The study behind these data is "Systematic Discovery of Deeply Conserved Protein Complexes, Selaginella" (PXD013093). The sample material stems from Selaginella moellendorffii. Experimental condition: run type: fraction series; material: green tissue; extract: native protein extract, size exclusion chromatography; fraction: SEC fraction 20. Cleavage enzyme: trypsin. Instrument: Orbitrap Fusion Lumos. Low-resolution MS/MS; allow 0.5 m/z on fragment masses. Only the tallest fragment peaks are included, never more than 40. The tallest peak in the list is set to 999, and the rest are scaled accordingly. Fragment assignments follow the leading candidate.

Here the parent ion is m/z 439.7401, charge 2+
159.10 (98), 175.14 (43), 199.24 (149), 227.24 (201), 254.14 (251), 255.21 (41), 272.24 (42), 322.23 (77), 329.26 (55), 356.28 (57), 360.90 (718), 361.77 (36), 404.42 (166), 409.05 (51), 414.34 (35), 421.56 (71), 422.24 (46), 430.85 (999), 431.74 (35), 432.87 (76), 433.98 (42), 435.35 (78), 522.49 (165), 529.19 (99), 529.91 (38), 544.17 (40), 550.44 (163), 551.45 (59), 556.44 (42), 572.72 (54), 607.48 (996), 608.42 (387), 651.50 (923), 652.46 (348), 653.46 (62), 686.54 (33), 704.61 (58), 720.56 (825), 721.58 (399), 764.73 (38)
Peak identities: y1 +R (175.14), y3 +FL (435.35), y4 +D (550.44), y5 +G (607.48), y6 +L (720.56), y6++ (360.90), y7++ +S (404.42), b2 +AS (159.10), b3 +L (272.24), b4 +G (329.26), b7 +DFL (704.61), b3-H2O (254.14), b7-H2O (686.54), precursor-H2O++ (430.85), y4 M+1 (551.45), y5 M+1 (608.42), y6 M+1 (721.58)
Likeliest peptide: ASLGDFLR, very strong, 99%
Mods: none; Molecular formula: C39H63N11O12; Monoisotopic mass: 877.4658 Da; Matched intensity: 66%; Bond coverage: 6 of 7; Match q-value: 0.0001; Neutral mass: 877.466 Da